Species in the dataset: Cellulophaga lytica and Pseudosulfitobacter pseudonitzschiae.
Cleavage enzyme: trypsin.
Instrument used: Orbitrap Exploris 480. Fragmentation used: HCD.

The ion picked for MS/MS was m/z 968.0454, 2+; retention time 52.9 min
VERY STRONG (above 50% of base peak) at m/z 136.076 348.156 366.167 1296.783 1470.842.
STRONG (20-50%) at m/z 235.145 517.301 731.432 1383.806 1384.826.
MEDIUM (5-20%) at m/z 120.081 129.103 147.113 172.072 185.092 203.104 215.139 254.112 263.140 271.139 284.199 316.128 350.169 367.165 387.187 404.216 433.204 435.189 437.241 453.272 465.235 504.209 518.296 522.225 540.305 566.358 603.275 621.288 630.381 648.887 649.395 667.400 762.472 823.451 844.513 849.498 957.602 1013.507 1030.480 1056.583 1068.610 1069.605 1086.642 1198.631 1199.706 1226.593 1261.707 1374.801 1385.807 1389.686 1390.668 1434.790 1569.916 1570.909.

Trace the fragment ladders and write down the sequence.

The 2+ precursor at m/z 968.0454 corresponds to a neutral mass of 1934.076 Da.

From a start of water plus a proton (19.018), the y ions read from the C-terminal end:
y1 147.113: +128.095 = K
y3 404.216: +257.103 = a gap consistent with A + W, or E + Q
y4 517.301: +113.085 = L/I
y5 630.381: +113.080 = L/I
y6 731.432: +101.051 = T
y7 844.513: +113.081 = L/I
y8 957.602: +113.089 = L/I
y9 1086.642: +129.040 = E
y11 1296.783: +210.141 = a gap consistent with L/I + P
y12 1383.806: +87.023 = S
y13 1470.842: +87.036 = S
y14 1569.916: +99.074 = V
From the last y ion to the intact peptide (MH+): 365.17 = a stretch that the mass alone does not identify

b series read N-terminus first; origin at a proton (1.007):
b2 203.104: +202.097 = a gap consistent with A + M, or C + V, or T + T
b3 366.167: +163.063 = Y
b4 465.235: +99.068 = V

The steps fix [gap 202.097]YVSS[gap 210.141]ELLTLL[gap 257.103]K, where a mass stands for residues that they leave open. Mass does not tell L from I, so L stands for either.

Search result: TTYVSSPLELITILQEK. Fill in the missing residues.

- TT: calculated 202.095, observed 202.097
- PL: calculated 210.137, observed 210.141
- QE: calculated 257.101, observed 257.103
Total: 1934.061 Da calculated, 1934.076 Da from the precursor.

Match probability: 99%
Labelled peaks: y1 (147.113); y3 (404.216); y4 (517.301); y5 (630.381); y6 (731.432); y7 (844.513); y8 (957.602); y9 (1086.642); y11 (1296.783); y11^2 (648.887); y12 (1383.806); y13 (1470.842); y14 (1569.916); b2 (203.104); b3 (366.167); b4 (465.235); y1-H2O (129.103); y3-NH3 (387.187); y9-NH3 (1069.605); b2-H2O (185.092); b3-H2O (348.156); b6-H2O (621.288); a4 (437.241); internal-IT (215.139); internal-YV-CO (235.145); internal-YV (263.140); internal-YVS (350.169); internal-PLEL (453.272); internal-PLELI (566.358); internal-PLELIT (667.400); imm. Y (136.076); y14+i (1570.909)